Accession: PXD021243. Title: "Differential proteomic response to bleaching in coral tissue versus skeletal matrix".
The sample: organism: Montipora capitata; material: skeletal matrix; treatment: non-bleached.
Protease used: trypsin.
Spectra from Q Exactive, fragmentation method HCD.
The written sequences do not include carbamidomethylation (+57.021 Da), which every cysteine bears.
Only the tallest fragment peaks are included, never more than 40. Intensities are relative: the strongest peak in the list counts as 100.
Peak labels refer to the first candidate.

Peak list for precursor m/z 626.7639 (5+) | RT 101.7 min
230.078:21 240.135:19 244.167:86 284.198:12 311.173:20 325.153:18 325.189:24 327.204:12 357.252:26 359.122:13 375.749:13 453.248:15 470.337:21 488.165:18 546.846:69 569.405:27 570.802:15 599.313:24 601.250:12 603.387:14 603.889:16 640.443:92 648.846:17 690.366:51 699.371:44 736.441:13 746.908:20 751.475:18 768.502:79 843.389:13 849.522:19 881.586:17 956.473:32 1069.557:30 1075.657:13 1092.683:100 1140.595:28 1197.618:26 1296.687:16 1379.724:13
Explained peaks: 230.08 (b2) | 244.17 (y2) | 284.20 (int LLG) | 325.19 (int LPN) | 327.20 (int GGVL) | 357.25 (y3) | 359.12 (b3) | 453.25 (int PNIQ) | 470.34 (y4) | 488.17 (b4) | 546.85 (y10^2+) | 569.41 (y5) | 601.25 (b5) | 603.39 (y11^2+) | 603.89 (y11^2+ iso1) | 640.44 (y6) | 648.85 (b12^2+) | 690.37 (b13-H2O^2+) | 699.37 (b13^2+) | 746.91 (b14-H2O^2+) | 751.48 (y7-NH3) | 768.50 (y7) | 843.39 (b7) | 881.59 (y8) | 956.47 (b8) | 1069.56 (b9) | 1075.66 (y10-NH3) | 1092.68 (y10) | 1296.69 (b12) | 1379.72 (b13-H2O)
Proposed sequence: NDEELNKLLGGITIAQGGVLPNIQAVLLPK selected as M+2, highly likely, 95%
Mods: none; Molecular formula: C140H239N37O43; Calculated mass: 3126.7652 Da; Bond coverage: 18 of 29; Residues the ladder does not order: N1-D2, N6-K7, G10-I12, I14-V19, P21-N22, P29-K30